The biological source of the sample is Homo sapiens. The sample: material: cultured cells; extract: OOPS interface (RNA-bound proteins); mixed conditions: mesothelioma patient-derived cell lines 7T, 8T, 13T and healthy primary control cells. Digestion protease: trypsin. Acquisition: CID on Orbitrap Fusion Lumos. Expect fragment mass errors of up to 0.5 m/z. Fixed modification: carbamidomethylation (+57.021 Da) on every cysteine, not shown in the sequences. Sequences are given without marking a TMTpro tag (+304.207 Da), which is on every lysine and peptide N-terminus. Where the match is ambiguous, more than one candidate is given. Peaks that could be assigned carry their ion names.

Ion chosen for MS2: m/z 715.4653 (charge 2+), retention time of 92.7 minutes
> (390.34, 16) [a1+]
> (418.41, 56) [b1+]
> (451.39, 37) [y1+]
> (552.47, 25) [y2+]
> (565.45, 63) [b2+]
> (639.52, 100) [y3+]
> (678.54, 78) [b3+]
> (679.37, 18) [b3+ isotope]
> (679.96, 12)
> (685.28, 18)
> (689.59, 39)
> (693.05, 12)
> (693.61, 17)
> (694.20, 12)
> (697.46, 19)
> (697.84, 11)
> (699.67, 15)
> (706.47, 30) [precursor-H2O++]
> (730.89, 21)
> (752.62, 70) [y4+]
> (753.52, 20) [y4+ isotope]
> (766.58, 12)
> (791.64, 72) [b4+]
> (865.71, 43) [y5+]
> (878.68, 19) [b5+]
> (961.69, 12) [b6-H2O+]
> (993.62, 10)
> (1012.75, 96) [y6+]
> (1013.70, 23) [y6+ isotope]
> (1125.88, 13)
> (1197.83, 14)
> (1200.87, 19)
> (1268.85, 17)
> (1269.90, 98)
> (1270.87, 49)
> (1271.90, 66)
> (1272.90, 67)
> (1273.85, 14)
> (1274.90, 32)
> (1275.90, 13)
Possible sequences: {"LFIISTK": "secure"}
PTMs: only the fixed ones | Bond coverage: 6 of 6 | Protein's organism: Homo sapiens | Precursor neutral mass: 1428.916 Da | Order not shown by the fragments: none